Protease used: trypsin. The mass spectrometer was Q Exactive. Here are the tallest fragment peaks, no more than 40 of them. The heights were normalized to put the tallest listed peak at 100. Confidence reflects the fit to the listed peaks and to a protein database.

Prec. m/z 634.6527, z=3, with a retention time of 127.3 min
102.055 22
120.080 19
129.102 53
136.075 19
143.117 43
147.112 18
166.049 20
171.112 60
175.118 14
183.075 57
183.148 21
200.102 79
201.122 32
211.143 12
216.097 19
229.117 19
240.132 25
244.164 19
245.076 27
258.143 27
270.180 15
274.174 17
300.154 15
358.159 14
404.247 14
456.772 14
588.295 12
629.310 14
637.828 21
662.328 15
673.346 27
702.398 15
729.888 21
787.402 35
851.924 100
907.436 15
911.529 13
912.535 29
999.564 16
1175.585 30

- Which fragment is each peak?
  Imm-E 102.055 | y1-H2O 129.102 | internal-AV-CO 143.117 | y1 147.112 | internal-AV 171.112 | b2-NH3 183.075 | b2 200.102 | internal-DL-CO 201.122 | internal-NT 216.097 | internal-DL 229.117 | internal-ED 245.076 | y2-H2O 258.143 | internal-DLA 300.154 | internal-EDL 358.159 | y3 404.247 | y10++ 588.295 | y11-NH3++ 629.310 | y11++ 637.828 | y5 662.328 | y12++ 673.346 | y13++ 729.888 | y14++ 787.402 | y15++ 851.924 | y16-NH3++ 907.436 | y10 1175.585

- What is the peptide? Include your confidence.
    AQEDLAVANTNLEEKEK | near certain, 99%

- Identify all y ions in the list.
  y1, y3, y5, y10, y11, y12, y13, y14 and y15.